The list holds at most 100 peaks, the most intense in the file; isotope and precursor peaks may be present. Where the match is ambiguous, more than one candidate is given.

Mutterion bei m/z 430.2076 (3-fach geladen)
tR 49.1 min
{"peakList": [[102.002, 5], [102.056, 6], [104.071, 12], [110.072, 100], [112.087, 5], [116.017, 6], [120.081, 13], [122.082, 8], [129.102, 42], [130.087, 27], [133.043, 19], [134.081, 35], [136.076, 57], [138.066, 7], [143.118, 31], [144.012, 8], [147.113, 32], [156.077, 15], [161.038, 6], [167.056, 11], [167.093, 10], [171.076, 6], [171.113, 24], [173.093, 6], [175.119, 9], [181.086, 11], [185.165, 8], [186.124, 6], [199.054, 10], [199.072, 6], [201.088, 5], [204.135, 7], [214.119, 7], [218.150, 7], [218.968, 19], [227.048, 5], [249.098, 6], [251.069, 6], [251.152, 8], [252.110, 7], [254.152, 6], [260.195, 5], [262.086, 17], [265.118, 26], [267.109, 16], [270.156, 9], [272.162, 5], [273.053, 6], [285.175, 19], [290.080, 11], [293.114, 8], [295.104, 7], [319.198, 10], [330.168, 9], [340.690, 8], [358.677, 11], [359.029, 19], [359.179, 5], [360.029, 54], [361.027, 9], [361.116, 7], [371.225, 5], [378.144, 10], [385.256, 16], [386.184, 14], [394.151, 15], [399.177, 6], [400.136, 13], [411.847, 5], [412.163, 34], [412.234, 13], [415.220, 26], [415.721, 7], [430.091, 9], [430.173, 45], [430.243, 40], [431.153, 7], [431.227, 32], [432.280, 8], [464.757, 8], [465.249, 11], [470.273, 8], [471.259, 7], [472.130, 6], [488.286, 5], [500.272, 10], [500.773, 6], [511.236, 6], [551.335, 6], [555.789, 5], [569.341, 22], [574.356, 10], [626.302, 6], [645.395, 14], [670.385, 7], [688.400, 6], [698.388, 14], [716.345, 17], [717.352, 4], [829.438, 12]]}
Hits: {"C[Carbamidomethyl]EAVIGH[Carbamidomethyl]FNGK": 0.90}
Formula: C55H85N17O17S; Calculated monoisotopic mass: 1287.6030 Da; Cleavages seen: 8 of 10; Source protein: RNA-binding motif, single-stranded-interacting protein 1 (RBMS1, P29558); Protein's organism: Homo sapiens; Neutral mass: 1287.601 Da; Residues whose order the peaks leave open: C1-E2, F8-N9
Fragment matches: 147.113 y(1)+ | 204.135 y(2)+ | 465.249 y(4)+ | 330.168 y(5)++ | 716.345 y(6)+ | 358.677 y(6)++ | 829.438 y(7)+ | 415.220 y(7)++ | 464.757 y(8)++ | 500.272 y(9)++ | 290.080 b(2)+ | 361.116 b(3)+ | 129.102 y(1)-H2O+ | 130.087 y(1)-NH3+ | 186.124 y(2)-H2O+ | 555.789 y(10)-H2O++ | 133.043 a(1)+ | 262.086 a(2)+ | 399.177 internal GH[Carbamidomethyl]F | 102.056 immonium E | 110.072 immonium H | 120.081 immonium F | 359.179 y(6)++ isotope | 415.721 y(7)++ isotope | 500.773 y(9)++ isotope | 717.352 y(6)+ isotope

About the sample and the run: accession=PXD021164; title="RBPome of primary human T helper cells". In terms of species, the sample is from Homo sapiens. Digested with trypsin. The peptide ions were fragmented by HCD; the mass spectrometer was Q Exactive HF.